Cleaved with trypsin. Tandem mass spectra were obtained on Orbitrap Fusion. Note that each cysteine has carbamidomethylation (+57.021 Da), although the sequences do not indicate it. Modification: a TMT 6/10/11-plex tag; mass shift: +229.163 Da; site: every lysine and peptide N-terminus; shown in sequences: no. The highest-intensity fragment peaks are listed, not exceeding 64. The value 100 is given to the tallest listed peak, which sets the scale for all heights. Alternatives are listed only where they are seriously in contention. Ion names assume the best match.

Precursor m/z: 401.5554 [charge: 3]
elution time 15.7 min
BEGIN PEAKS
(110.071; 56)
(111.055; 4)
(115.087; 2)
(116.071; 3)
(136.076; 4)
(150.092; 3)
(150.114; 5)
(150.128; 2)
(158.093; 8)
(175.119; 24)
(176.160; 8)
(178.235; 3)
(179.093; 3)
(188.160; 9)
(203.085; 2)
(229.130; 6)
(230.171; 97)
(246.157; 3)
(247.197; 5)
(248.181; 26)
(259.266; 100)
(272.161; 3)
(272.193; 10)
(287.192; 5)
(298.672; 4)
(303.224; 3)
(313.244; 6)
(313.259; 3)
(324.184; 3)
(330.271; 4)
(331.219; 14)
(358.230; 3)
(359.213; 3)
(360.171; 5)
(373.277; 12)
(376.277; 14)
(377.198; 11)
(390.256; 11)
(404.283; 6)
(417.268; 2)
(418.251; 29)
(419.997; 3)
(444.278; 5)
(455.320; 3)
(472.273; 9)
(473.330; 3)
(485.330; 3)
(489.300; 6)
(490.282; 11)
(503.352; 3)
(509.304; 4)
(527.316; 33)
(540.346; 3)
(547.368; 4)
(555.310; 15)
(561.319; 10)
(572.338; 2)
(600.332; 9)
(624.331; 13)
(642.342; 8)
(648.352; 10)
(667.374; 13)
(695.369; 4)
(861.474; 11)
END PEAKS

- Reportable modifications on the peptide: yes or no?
  No, none to report.

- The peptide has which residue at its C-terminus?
  Arginine, i.e. R.

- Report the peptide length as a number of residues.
  9 amino acid residues.

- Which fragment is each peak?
  110.071 Imm-H; 158.093 y1-NH3; 175.119 y1; 229.130 y2-NH3; 230.171 whole tag; 246.157 y2; 272.161 internal SAI; 303.224 a1; 331.219 b1; 360.171 y3-NH3; 377.198 y3; 390.256 a2; 418.251 b2; 472.273 y4-H2O; 490.282 y4; 527.316 a3; 555.310 b3; 561.319 y5; 624.331 b4-H2O; 642.342 b4; 648.352 y6; 695.369 b5-H2O

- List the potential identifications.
  - TSHSAIMAR 99%

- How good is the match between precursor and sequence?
  The deviation from the calculated m/z of 401.5553 is +0.3 ppm.

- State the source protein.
  Phosphoenolpyruvate-protein phosphotransferase (ptsI, P08838), residues 187 to 195.

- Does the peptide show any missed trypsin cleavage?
  The peptide contains none.